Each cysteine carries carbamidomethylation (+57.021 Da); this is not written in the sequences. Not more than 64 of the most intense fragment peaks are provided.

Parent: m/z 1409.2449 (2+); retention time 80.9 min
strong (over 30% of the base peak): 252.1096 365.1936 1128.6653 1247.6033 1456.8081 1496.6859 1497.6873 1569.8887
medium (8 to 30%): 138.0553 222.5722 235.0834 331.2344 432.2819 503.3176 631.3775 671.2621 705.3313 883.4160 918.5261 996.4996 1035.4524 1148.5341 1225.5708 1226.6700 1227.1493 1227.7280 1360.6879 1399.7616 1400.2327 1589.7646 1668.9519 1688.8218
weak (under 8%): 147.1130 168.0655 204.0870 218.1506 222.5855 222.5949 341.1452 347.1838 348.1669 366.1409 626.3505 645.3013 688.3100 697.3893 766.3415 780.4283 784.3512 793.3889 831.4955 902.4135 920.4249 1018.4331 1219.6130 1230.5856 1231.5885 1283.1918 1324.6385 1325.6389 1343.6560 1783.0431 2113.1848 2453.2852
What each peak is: 147.11 is y1+, 218.15 is y2+, 331.23 is y3+, 432.28 is y4+, 503.32 is y5+, 631.38 is y6+, 831.50 is y8+, 918.53 is y9+, 1128.67 is y11+, 1227.73 is y12+, 1456.81 is y15+, 1569.89 is y16+, 1668.95 is y17+, 1283.19 is y25++, 252.11 is b2+, 365.19 is b3+, 705.33 is b6+, 920.42 is b8+, 1035.45 is b9+, 1148.53 is b10+, 1247.60 is b11+, 1360.69 is b12+, 1589.76 is b15+, 1688.82 is b16+, 235.08 is b2-NH3+, 347.18 is b3-H2O+, 348.17 is b3-NH3+, 688.31 is b6-NH3+, 902.41 is b8-H2O+, 1018.43 is b9-NH3+, 1230.59 is b11-NH3+, 1343.66 is b12-NH3+, 1219.61 is a11+, 1400.23 is precursor-NH3++, 341.15 is internal PQD, 626.35 is internal PISSIQ, 671.26 is internal PQDSQD, 1231.59 is b11-NH3+ 13C
Ranking: {"NHLPQDSQDLVLGGDVPISSIQATIAK at M+1": "90%"}
PTMs: none
Theoretical neutral mass: 2815.4716 Da
Explained intensity: 72%
Measured neutral mass: 2816.475 Da (M+1 peak)

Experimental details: The material is from Homo sapiens. The sample: material: kidney tissue; method: LC-MS/MS, Q Exactive HF. Proteins were proteolysed with trypsin. Ions fragmented via HCD.